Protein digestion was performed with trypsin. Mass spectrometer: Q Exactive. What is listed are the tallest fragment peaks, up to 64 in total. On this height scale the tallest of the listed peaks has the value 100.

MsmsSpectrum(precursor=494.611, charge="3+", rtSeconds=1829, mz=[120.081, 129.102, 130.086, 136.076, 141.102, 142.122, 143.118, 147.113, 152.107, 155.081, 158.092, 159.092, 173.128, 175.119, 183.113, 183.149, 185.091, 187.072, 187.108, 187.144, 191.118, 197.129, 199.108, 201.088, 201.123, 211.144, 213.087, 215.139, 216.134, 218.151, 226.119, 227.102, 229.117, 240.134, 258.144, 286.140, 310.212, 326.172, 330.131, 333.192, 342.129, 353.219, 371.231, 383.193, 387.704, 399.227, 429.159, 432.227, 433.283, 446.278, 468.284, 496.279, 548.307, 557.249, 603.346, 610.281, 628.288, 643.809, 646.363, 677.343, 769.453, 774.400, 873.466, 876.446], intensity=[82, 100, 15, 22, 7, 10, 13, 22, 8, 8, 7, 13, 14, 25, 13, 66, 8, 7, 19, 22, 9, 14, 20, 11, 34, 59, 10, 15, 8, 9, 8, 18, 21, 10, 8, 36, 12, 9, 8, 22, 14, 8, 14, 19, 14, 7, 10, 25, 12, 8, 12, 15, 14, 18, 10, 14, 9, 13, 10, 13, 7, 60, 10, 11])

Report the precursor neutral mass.
1480.811 Da, i.e. (m/z − 1.00728) × 3.

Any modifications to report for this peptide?
No modification to report.

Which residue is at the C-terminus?
K = lysine.

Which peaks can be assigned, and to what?
147.113 = y1 +K, 218.151 = y2 +A, 433.283 = y4 +SK, 548.307 = y5 +D, 677.343 = y6 +E, 774.400 = y7 +P, 387.704 = y7++, 873.466 = y8 +V, 229.117 = b2 +ID, 286.140 = b3 +G, 399.227 = b4 +L, 496.279 = b5 +P, 129.102 = y1-H2O, 130.086 = y1-NH3, 201.123 = a2, 258.144 = a3, 371.231 = a4, 468.284 = a5, 310.212 = internal PIV, 326.172 = internal VPE, 342.129 = internal PED, 383.193 = internal DGLP, 429.159 = internal PEDS

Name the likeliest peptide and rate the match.
IDGLPIVPEDSKAK
Certainty: secure

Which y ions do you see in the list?
y1, y2, y4, y5, y6, y7 and y8.